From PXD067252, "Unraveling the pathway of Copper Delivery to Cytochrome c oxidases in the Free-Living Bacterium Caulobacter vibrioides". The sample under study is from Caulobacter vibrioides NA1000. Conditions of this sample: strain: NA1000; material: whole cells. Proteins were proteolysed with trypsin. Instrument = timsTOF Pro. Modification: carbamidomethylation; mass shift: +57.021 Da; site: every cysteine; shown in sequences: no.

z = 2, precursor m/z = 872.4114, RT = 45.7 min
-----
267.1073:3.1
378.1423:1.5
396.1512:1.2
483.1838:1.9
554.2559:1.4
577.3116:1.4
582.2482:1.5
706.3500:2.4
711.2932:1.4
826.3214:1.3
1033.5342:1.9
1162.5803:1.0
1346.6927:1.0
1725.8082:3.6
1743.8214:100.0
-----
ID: HEESVEDLVETLMGR
Confidence: fairly confident, 90%
Elemental formula: C72H118N20O28S
Calculated mass: 1742.8145 Da
Explained intensity: 96%
Bonds covered: 8 of 14
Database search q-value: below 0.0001
Source protein: DNA topoisomerase 4 subunit B (parE, O54479)
Organism: Caulobacter vibrioides
Residues whose order the peaks leave open: H1-E2, L8-V9, T11-R15
Peak annotations:
1743.8214	p
267.1073	b2
706.3500	y6
483.1838	b4
1033.5342	y9
378.1423	b3-H2O
582.2482	b5
554.2559	a5
711.2932	b6
577.3116	y5
826.3214	b7
396.1512	b3
1162.5803	y10